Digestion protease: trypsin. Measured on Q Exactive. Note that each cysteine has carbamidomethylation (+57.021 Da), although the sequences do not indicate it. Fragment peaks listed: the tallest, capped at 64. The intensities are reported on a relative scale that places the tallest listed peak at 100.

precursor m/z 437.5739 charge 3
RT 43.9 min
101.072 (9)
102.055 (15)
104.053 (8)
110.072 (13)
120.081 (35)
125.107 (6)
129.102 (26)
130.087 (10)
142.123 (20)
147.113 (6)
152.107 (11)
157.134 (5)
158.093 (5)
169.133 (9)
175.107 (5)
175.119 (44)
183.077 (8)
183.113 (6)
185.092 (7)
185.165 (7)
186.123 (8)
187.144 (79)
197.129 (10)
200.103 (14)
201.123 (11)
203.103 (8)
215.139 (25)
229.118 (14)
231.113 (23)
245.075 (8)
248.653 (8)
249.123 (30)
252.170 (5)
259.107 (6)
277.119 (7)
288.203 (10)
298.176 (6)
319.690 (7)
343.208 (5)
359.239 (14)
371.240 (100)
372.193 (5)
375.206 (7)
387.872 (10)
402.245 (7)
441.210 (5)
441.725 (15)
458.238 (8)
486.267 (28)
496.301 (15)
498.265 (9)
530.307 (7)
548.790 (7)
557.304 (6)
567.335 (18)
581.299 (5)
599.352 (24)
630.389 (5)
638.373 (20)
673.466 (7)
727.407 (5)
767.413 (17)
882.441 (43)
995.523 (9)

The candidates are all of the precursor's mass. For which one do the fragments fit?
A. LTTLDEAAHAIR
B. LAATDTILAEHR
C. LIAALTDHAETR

A fits best. The matched b and y ions number 15 for A, 1 for B and 1 for C.

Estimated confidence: 99%
Peak labels: y1 175.119, y2 288.203, y3 359.239, y4 496.301, y4^2+ 248.653, y5 567.335, y6 638.373, y6^2+ 319.690, y7 767.413, y8 882.441, y8^2+ 441.725, y9 995.523, y9^2+ 498.265, y10^2+ 548.790, b2 215.139, y1-NH3 158.093, y7-H2O^2+ 375.206, b2-H2O 197.129, b3-H2O 298.176, a2 187.144, internal TT-CO 175.107, internal TT-H2O 185.092, internal LD-CO 201.123, internal TT 203.103, internal LD 229.118, internal DE 245.075, immonium E 102.055, immonium H 110.072